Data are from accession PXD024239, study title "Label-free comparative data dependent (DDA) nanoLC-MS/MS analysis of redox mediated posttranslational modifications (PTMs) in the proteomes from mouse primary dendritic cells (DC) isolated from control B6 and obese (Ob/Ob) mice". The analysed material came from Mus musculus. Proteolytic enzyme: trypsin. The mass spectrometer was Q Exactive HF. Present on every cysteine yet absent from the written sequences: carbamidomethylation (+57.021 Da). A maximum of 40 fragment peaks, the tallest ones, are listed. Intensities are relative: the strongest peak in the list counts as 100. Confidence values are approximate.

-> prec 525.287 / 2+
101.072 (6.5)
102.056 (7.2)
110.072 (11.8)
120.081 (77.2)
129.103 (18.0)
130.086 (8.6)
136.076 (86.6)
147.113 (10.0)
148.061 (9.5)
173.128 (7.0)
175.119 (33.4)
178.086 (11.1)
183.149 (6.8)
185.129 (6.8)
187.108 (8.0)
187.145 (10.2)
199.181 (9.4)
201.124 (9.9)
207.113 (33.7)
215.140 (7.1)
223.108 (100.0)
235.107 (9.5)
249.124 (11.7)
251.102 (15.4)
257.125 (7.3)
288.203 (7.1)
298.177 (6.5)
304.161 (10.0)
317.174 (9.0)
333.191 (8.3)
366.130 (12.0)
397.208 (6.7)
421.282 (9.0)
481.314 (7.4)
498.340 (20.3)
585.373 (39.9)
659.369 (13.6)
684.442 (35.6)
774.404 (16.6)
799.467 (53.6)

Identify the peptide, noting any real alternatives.
SYDVSPLLR
Probability correct: 99%

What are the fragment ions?
mz,ion
136.076,immonium Y
175.119,y1
187.108,int. VS
223.108,a2
251.102,b2
288.203,y2
298.177,int. SPL
366.130,b3
481.314,y4-NH3
498.340,y4
585.373,y5
684.442,y6
799.467,y7

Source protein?
HEAT repeat-containing protein 1 (Heatr1, G3X9B1), residues 340 to 348.

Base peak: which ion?
m/z 223.108 = a2; the first 2 residues (SY), charge 1+, minus CO.

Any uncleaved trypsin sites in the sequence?
No missed cleavages.

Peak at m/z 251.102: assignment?
m/z 251.102 is b2: the first 2 residues (SY), charge 1+.